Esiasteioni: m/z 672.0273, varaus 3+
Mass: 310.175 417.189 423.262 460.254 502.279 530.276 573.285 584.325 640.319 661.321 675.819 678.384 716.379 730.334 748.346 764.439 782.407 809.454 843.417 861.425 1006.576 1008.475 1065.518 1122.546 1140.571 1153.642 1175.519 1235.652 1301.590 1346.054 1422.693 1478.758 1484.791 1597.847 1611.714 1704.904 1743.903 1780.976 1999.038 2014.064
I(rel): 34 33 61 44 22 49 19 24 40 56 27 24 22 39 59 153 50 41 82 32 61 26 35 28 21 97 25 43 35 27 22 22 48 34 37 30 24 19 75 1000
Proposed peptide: (pyro)-EPAHLMSLFGGKPMIIYK
Estimated probability: 70%
Ion assignments:
  310.18 y2
  417.19 b4
  423.26 y3
  502.28 a5
  530.28 b5
  661.32 b6
  730.33 b7-H2O
  748.35 b7
  764.44 y6
  843.42 b8-H2O
  861.43 b8
  1006.58 y9
  1065.52 b10
  1122.55 b11
  1153.64 y10
  1484.79 y13
  1704.90 b16
  2014.06 precursor

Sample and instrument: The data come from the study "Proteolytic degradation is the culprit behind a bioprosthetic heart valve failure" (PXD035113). The sample derives from Homo sapiens. Proteolytic enzyme: trypsin. Mass spectrometer: maXis.